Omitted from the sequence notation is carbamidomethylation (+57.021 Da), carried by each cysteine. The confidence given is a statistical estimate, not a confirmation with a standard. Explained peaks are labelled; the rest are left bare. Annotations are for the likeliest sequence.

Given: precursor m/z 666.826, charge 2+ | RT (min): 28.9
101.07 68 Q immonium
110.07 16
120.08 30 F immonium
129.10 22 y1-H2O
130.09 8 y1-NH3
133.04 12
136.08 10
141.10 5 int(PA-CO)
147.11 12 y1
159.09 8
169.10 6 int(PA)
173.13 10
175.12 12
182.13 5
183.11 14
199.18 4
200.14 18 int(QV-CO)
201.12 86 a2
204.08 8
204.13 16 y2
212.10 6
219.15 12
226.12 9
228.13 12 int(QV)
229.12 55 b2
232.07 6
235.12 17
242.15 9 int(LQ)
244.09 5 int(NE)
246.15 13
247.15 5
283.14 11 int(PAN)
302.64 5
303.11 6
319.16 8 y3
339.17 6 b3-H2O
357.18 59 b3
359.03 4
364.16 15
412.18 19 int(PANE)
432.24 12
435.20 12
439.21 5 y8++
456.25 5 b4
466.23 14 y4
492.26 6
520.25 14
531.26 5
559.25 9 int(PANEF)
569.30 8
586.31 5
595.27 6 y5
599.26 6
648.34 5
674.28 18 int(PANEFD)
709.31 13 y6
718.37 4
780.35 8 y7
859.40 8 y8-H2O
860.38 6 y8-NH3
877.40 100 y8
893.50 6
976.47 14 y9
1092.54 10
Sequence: DLQVPANEFDGK [near certain, 99%]
Formula: C58H89N15O21
Monoisotopic mass: 1331.6357 Da
Intensity explained: 69%
Cleavages seen: 10 of 11
Taxon: Echinococcus multilocularis
Residues the ladder does not order: D1-L2

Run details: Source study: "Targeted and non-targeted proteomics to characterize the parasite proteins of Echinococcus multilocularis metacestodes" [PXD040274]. Species sampled: Echinococcus multilocularis. Sample details: material: metacestode vesicle tissue; method: nanoLC C18, Q Exactive, data-dependent label-free. enzyme=trypsin. Fragmentation technique: HCD.